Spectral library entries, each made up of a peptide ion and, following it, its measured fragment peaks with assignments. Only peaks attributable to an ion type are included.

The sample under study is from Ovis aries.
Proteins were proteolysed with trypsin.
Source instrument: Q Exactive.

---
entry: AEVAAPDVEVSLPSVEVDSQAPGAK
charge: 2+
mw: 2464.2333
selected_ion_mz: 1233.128
mz_array: [1284.639,372.225,441.197,300.156,658.354,371.192,540.266,627.296,1484.754,213.087,201.087,312.155,443.260,773.382,872.442,1712.896,2024.022,2022.979,1397.713,413.204,1001.491,284.160,1267.622,343.198,229.118,226.120,383.192]
intensity_array: [1.000,0.246,0.196,0.182,0.180,0.134,0.133,0.131,0.129,0.115,0.113,0.109,0.101,0.071,0.068,0.054,0.053,0.050,0.043,0.034,0.031,0.031,0.030,0.028,0.025,0.025,0.024]
ion: ["y13+","y4+","internal PDVE","b3+","y7+","b4+","internal PDVEV","internal PDVEVS","y15+","internal PD","b2+","internal PDV","y5+","y8+","y9+","y17+","y20+","b20+","y14+","internal PSVE","y10+","internal PSV","y13-NH3+","a4+","internal EV","internal APG","internal APDV"]
How sure: 0.99

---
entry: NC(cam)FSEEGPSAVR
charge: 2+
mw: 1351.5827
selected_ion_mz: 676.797
mz_array: [175.119,1078.517,931.444,586.333,158.092,275.080,715.370,133.043,529.308,258.144,112.087,844.416,240.133,102.055,345.223,422.147]
intensity_array: [1.000,0.408,0.327,0.251,0.190,0.139,0.116,0.105,0.093,0.092,0.071,0.067,0.046,0.045,0.043,0.043]
ion: ["y1+","y10+","y9+","y6+","y1-NH3+","b2+","y7+","immonium C(cam)","y5+","internal SAV","immonium R-NH3","y8+","internal SAV-H2O","immonium E","y3+","b3+"]
How sure: 0.99

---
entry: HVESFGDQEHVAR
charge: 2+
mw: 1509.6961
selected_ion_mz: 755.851
mz_array: [1274.573,209.140,110.072,237.134,175.119,1145.532,739.385,1373.643,348.163,1256.564,911.431,1058.490,482.282,258.109,240.098,1029.419,230.114,611.328]
intensity_array: [1.000,0.688,0.667,0.395,0.358,0.343,0.304,0.229,0.221,0.218,0.178,0.143,0.138,0.105,0.051,0.048,0.048,0.041]
ion: ["y11+","a2+","immonium H","b2+","y1+","y10+","y6+","y12+","b3-H2O+","y11-H2O+","y8+","y9+","y4+","internal QE","internal QE-H2O","b9+","internal QE-CO","y5+"]
How sure: 0.90

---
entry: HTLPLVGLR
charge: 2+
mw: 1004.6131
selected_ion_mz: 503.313
mz_array: [110.072,86.097,654.433,767.516,239.114,175.119,70.066,72.082,868.562,288.203,211.144,334.188,158.092]
intensity_array: [1.000,0.621,0.557,0.411,0.295,0.293,0.245,0.148,0.140,0.076,0.054,0.052,0.052]
ion: ["immonium H","immonium L/I","y6+","y7+","b2+","y1+","immonium P","immonium V","y8+","y2+","internal LP","b3-H2O+","y1-NH3+"]
How sure: 0.99

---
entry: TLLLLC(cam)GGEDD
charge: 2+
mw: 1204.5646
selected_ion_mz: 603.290
mz_array: [215.139,86.097,328.223,187.144,249.071,227.175,310.212,199.180,441.307,404.122,275.081,218.059,88.040,423.296,102.055,359.120,231.062,244.093,84.045,133.043,115.050,652.191,187.071,274.122,340.260,413.311,245.076,197.128,302.098,634.177,227.066,387.204,87.056]
intensity_array: [1.000,0.913,0.779,0.719,0.464,0.317,0.278,0.250,0.239,0.197,0.187,0.166,0.156,0.153,0.139,0.129,0.126,0.117,0.112,0.110,0.106,0.104,0.099,0.097,0.089,0.086,0.082,0.079,0.070,0.069,0.064,0.053,0.050]
ion: ["b2+","immonium L/I","b3+","a2+","y2+","internal LL","b3-H2O+","internal LL-CO","b4+","internal C(cam)GGE","internal C(cam)GG","internal C(cam)G","immonium D","b4-H2O+","immonium E","internal GGED","y2-H2O+","internal GGE","immonium E-H2O","immonium C(cam)","internal GG","y6+","internal GE","internal LC(cam)","internal LLL","a4+","internal ED","b2-H2O+","internal GED","y6-H2O+","internal ED-H2O","internal LLC(cam)","internal GG-CO"]
How sure: 0.99